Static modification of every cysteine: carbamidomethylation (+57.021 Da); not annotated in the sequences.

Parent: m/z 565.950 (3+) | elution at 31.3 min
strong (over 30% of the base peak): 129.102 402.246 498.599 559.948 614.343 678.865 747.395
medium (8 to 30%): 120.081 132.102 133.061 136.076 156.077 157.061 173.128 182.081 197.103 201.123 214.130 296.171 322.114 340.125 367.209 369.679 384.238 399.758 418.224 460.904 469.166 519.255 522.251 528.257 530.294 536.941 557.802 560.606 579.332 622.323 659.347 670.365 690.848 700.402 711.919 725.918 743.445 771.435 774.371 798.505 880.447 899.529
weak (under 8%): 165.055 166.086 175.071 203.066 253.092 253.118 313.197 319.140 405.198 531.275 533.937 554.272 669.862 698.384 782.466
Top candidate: SDHELRALDENQRL
Confidence: 0.99
Modifications: none
Molecular formula: C69H114N24O26
Share of listed intensity explained: 42%
Backbone bonds with an ion: 10 of 13
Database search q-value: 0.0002
From protein: Large ribosomal subunit protein mL46 (MRPL46, Q9H2W6)
Species: Homo sapiens
Peak assignments: 498.599 -> y12^3+ | 678.865 -> y11^2+ | 614.343 -> y10^2+ | 559.948 -> precursor-18^3+ | 747.395 -> y12^2+ | 659.347 -> y5 | 774.371 -> y6 | 536.941 -> y13^3+ | 557.802 -> y9^2+ | 340.125 -> b3 | 322.114 -> b3-18 | 519.255 -> b9^2+ | 670.365 -> y11-18^2+ isotope | 469.166 -> b4 | 369.679 -> b6^2+ | 132.102 -> y1 | 405.198 -> b7^2+ | 175.071 -> a2 | 669.862 -> y11-18^2+ | 203.066 -> b2

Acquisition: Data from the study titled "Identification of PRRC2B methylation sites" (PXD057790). Organism of origin: Homo sapiens. Experimental condition: strain: HEK 293T; extract: chymotrypsin digest. Protein digestion was performed with chymotrypsin. Fragment spectra were generated by HCD and measured on Q Exactive.